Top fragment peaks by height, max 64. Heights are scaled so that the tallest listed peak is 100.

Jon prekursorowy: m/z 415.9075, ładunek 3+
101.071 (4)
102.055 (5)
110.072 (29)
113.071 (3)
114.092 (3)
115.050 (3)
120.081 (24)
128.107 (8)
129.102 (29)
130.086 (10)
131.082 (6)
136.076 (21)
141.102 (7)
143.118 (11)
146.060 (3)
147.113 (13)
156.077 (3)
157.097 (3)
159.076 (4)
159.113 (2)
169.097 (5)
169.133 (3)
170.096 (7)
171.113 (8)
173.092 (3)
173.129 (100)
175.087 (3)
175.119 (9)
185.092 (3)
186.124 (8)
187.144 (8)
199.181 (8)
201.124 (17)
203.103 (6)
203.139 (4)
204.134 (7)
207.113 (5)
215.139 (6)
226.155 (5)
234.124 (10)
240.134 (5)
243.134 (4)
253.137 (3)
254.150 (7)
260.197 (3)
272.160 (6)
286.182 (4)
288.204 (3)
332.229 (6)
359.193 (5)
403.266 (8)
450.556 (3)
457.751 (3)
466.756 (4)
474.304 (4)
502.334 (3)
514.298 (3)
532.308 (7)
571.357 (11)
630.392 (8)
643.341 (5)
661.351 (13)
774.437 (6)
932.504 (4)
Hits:
1. SLLGTLEEAK[Carbamidomethyl]K (prob. 0.75)
Neutral mass: 1244.701 Da
Peak labels: a_2 (173.129) | y_1-H2O (129.102) | b_2 (201.124) | y_5 (661.351) | y_1 (147.113) | y_1-NH3 (130.086) | y_3 (403.266) | internal-LGT-H2O (254.150) | y_4 (532.308) | y_6 (774.437) | internal-LGT (272.160) | y_2 (332.229) | y_5-H2O (643.341) | imm. E (102.055) | y_8 (932.504) | y_8++ (466.756) | y_4-H2O (514.298) | y_8-H2O++ (457.751)

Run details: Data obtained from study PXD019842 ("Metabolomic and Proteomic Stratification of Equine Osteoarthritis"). Sample: Equus caballus. Peptides were produced with trypsin as the protease. Acquired on Q Exactive.